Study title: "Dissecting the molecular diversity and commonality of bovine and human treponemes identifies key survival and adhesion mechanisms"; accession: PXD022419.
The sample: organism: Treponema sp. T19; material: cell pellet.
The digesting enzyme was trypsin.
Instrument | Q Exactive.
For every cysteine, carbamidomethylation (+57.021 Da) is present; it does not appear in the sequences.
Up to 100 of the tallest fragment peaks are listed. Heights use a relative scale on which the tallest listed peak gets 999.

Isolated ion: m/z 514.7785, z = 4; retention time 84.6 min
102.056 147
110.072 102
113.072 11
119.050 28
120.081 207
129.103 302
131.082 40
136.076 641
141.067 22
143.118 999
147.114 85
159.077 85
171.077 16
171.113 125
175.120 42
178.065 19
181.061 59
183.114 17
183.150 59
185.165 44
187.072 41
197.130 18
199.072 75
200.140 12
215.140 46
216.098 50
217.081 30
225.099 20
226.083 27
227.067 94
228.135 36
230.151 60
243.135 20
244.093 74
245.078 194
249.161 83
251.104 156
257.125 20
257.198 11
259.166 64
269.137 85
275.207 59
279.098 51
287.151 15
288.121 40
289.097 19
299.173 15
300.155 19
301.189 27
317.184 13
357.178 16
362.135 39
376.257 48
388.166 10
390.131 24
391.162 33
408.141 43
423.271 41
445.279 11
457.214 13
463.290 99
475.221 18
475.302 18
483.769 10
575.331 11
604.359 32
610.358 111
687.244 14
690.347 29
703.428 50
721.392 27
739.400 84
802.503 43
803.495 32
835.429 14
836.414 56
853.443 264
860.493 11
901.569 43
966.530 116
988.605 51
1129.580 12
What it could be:
1. TGELVNTTDHSVVVFRPGK (confidence 90%)
Modifications: none; Chemical formula: C90H146N26O29; Share of listed intensity explained: 21%; From protein: Integration host factor subunit beta (HMPREF9195_02101, A0AA87NR92); Location: 75-93; Neutral mass: 2055.085 Da; Residues whose order the peaks leave open: T1-G2, L4-H10, F15-R16, P17-G18
Peak identities:
m/z 102.056: immonium E
m/z 110.072: immonium H
m/z 120.081: immonium F
m/z 129.103: y1-H2O
m/z 131.082: a2
m/z 141.067: b2-H2O
m/z 147.114: y1
m/z 159.077: b2
m/z 288.121: b3
m/z 301.189: y3
m/z 604.359: y5
m/z 703.428: y6
m/z 802.503: y7
m/z 901.569: y8
m/z 988.605: y9